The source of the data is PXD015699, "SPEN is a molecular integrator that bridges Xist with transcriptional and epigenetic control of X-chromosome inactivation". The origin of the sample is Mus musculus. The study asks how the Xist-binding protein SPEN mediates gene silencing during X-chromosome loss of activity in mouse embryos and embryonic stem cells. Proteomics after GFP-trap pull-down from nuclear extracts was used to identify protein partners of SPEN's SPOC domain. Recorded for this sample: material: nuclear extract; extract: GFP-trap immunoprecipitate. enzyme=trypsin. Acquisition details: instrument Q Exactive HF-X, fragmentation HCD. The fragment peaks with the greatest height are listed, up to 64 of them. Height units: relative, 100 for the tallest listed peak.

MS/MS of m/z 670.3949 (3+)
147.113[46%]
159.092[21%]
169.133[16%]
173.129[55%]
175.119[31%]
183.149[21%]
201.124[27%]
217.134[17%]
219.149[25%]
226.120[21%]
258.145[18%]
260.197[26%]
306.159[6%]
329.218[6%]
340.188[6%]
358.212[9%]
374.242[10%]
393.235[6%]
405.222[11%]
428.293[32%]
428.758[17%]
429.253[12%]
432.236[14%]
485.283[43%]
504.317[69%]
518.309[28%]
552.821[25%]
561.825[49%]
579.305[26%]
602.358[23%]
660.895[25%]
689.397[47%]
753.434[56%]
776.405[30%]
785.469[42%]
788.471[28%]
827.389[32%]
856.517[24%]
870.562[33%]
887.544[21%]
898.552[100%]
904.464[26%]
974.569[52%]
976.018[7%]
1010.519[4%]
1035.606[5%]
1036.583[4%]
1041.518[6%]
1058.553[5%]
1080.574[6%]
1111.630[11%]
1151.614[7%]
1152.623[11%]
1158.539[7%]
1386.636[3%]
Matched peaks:
y1: 147.113
y2: 260.197
y4: 504.317
y6: 689.397
y7: 788.471
y8: 887.544
y9: 974.569
y10: 1111.630
b3: 405.222
b7: 785.469
b7 2+: 393.235
b8: 898.552
b9: 1035.606
b9 2+: 518.309
b10 2+: 561.825
b12 2+: 660.895
b14 2+: 753.434
b10-H2O 2+: 552.821
b11-H2O 2+: 602.358
a8: 870.562
int. QP: 226.120
int. PFL: 358.212
Shortlist:
1. FTRVPLALHSVVGQPFLK - near certain
Modifications: none; Molecular formula: C96H153N25O22; Calculated mass: 2008.1622 Da; Cleavages seen: 10 of 17; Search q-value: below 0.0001; Protein: Cyclin-dependent kinase 12 (Cdk12, Q14AX6); Position in protein: 1401-1418